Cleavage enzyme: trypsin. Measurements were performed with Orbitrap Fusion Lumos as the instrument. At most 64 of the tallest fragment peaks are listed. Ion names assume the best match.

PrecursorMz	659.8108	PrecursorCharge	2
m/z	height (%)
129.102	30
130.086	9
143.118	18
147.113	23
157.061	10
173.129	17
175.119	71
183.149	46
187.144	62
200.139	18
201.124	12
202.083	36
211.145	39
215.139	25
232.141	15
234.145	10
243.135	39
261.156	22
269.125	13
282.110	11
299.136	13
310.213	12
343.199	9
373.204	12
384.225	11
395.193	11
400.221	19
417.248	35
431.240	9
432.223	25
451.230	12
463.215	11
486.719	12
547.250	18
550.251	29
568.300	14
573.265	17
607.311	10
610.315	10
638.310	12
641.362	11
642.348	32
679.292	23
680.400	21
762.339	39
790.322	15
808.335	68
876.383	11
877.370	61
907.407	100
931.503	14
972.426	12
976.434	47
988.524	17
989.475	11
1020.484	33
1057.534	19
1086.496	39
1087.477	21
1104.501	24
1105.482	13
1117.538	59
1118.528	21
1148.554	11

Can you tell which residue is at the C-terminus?
Lysine, K.

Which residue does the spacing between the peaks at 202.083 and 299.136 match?
They sit 97.053 apart, and that matches proline (P) (residue mass 97.053).

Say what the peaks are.
ion	m/z
y1	147.113
y2	261.156
y4	463.215
y5	550.251
y6	679.292
y7	808.335
y8	907.407
y9	1020.484
y10	1117.538
b2	202.083
b3	299.136
y1-H2O	129.102
y1-NH3	130.086
y7-H2O	790.322
b3-NH3	282.110
b4-NH3	395.193
int PLV	310.213
int PLVEE	568.300

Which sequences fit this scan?
* SNPLVEESSDNK	very high, 99%